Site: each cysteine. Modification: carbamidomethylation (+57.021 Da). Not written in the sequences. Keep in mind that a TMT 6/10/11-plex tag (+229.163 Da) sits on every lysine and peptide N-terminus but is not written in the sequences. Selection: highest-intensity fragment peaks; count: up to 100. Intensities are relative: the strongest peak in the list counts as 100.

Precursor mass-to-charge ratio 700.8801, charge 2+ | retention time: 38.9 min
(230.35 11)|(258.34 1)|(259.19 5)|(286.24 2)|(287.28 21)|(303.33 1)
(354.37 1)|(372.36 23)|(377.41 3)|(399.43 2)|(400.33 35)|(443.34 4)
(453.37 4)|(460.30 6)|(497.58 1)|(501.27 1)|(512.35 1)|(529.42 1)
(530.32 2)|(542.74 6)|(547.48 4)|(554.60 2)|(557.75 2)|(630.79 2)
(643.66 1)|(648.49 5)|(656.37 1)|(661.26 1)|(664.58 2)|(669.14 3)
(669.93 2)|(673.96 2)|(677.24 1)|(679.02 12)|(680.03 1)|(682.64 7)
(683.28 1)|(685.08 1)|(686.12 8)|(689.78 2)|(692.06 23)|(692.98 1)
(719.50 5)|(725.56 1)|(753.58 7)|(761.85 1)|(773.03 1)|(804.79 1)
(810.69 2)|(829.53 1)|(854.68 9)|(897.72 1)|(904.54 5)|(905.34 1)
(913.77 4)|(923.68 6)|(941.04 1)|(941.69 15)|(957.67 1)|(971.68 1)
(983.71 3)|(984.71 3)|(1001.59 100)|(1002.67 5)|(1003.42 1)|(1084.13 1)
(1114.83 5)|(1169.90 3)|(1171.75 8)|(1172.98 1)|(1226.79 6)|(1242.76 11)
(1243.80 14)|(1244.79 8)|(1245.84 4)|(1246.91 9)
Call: GLPGQATSPMGR
Probability correct: 99%
Runners-up: none in contention
Modified residues: only the fixed ones; Elemental formula: C56[13C]4H102N17[15N]O18S; Theoretical neutral mass: 1399.7445 Da; Error: +0.8 ppm; Explained intensity: 64%; Cleavages seen: 8 of 11; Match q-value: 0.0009; Protein's organism: Mus musculus; Precursor neutral mass: 1399.746 Da; Peptide ends: one end was not made by the enzyme; Order not fixed by the main ion series: G4-Q5, P9-G11
Labelled peaks: 259.19 a1 | 287.28 b1 | 372.36 a2 | 400.33 b2 | 443.34 y4-NH3 | 460.30 y4 | 547.48 y5 | 648.49 y6 | 682.64 b5 | 692.06 parent-H2O²⁺ | 719.50 y7 | 753.58 b6 | 854.68 b7 | 904.54 y9 | 923.68 b8-H2O | 941.69 b8 | 983.71 y10-H2O | 1001.59 y10 | 1002.67 y10 isotope | 1114.83 y11 | 1226.79 b11

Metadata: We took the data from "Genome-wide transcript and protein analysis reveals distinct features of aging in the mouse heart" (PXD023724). Derived from Mus musculus. Cross-sectional aging study of hearts from genetically diverse Diversity Outbred mice at 6, 12 and 18 months of age, combining transcriptome and TMT proteome data to find age-related changes and genetic loci modulating them. Ten mice of mixed age and sex were labelled per TMT 10-plex batch, and each batch was fractionated. Experimental condition: strain: Diversity Outbred; material: heart; mixed in run: 10 mice of ages 6, 12 and 18 months, both sexes. Digestion was done with trypsin. Acquired on Orbitrap Fusion with CID. Fragment masses are of low resolution, good to about 0.5 m/z.